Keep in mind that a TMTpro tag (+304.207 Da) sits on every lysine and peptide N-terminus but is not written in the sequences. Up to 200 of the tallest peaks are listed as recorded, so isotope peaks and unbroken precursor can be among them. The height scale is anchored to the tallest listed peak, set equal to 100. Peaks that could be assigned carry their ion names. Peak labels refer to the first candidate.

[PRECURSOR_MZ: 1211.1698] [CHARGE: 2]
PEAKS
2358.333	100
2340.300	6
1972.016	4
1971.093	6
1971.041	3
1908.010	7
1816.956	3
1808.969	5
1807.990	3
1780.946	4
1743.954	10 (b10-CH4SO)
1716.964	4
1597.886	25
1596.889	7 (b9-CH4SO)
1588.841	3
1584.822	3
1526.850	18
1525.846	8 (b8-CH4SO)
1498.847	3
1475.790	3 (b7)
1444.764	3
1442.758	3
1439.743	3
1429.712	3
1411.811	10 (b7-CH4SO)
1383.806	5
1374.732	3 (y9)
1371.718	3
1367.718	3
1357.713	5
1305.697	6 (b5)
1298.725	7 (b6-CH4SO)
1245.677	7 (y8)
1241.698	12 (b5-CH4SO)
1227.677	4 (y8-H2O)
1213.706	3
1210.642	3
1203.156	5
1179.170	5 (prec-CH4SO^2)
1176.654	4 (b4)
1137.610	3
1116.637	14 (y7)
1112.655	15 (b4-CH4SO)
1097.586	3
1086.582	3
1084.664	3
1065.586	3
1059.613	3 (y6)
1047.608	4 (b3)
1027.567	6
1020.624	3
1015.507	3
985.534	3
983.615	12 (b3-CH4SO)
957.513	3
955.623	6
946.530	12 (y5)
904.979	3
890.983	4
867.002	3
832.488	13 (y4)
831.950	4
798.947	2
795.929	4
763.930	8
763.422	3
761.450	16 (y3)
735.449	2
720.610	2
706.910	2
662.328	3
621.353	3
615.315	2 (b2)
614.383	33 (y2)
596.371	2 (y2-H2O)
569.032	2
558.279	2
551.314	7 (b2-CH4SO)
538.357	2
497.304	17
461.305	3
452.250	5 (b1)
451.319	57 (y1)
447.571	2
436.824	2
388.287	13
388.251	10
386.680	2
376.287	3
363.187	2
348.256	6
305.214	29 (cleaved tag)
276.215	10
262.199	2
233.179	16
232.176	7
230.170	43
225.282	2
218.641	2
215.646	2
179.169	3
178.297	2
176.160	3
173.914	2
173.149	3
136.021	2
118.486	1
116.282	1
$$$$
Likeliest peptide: M[+15.9949]YKEEGLNAFYK
P(correct): 99%
Next best: none close
Molecular formula: C93[13C]21H176N18[15N]6O30S | Error: +0.8 ppm | Intensity explained: 39% | Organism: Mus musculus | Observed mass: 2420.325 Da

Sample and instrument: Species of origin: Mus musculus. The enzyme used for digestion was trypsin. Run on Orbitrap Fusion Lumos.